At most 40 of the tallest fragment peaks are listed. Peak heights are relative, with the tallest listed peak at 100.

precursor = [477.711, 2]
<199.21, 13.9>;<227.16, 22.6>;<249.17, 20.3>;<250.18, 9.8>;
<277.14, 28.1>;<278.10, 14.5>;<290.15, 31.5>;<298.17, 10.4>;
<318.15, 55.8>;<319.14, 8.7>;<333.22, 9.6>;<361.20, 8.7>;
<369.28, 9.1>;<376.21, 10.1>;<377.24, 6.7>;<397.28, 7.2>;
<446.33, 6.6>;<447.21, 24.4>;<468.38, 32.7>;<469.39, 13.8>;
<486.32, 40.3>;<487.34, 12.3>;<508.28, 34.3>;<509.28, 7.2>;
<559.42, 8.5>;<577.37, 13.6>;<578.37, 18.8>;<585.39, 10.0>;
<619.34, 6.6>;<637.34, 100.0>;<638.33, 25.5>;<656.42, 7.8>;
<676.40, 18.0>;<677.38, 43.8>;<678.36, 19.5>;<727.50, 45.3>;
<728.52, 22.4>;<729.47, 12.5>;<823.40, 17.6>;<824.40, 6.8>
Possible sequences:
1) MWEFADR - secure
Modifications: none | Molecular formula: C43H59N11O12S | Intensity explained: 43% | Cleavages seen: 4 of 6 | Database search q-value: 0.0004 | Order not shown by the fragments: A5-R7
Annotated peaks: 637.34 y5+; 318.15 b2+; 508.28 y4+; 468.38 precursor-H2O++; 290.15 y2+ or a2+; 638.33 y5+ iso1; 447.21 b3+; 823.40 y6+; 361.20 y3+; 509.28 y4+ iso1; 824.40 y6+ iso1; 619.34 y5-H2O+

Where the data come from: The sample is from Cutibacterium granulosum DSM 20700. Protein digestion was performed with trypsin. The peptide ions were fragmented by CID; the mass spectrometer was Orbitrap Fusion Lumos. Fragments were measured at unit resolution, so match them within 0.5 m/z.